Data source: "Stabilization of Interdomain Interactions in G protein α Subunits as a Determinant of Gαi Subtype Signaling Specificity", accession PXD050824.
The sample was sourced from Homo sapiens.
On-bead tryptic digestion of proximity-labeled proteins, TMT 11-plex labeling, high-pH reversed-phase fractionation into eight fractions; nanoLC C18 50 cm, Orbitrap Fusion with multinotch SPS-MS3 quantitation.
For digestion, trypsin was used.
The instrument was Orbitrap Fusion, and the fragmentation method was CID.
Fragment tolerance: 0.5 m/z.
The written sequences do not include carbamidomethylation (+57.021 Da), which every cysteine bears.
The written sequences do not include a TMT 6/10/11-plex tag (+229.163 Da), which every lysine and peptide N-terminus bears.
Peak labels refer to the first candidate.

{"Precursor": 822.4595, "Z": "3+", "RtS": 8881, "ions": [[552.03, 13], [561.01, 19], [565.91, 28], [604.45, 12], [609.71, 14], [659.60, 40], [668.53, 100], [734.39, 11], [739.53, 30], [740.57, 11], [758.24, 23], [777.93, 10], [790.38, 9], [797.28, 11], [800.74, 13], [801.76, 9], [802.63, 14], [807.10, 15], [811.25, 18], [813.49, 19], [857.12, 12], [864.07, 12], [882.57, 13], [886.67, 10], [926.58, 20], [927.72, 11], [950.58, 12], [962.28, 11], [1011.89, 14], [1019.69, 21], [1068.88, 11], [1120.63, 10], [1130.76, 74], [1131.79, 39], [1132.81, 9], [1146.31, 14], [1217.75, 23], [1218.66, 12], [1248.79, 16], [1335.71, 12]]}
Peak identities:
565.91,y10(2+)
609.71,y11(2+)
659.60,b10-H2O(2+)
668.53,b10(2+)
739.53,y7
740.57,y7 isotope
790.38,b12(2+)
864.07,b13(2+)
886.67,y8
962.28,b15(2+)
1011.89,b16(2+)
1019.69,b7
1120.63,b8
1130.76,y10
1131.79,y10 isotope
1146.31,b19(2+)
1217.75,y11
1218.66,y11 isotope
1248.79,b9
1335.71,b10
Candidates, best first:
- EVLSFDVTQSPFFPVVLGVR, 90%
Precursor error: -0.1 ppm | Matched intensity: 65% | Bonds covered: 9 of 19 | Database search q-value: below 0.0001 | From protein: Retrotransposon-derived protein PEG10 (PEG10, Q86TG7) | Precursor neutral mass: 2464.357 Da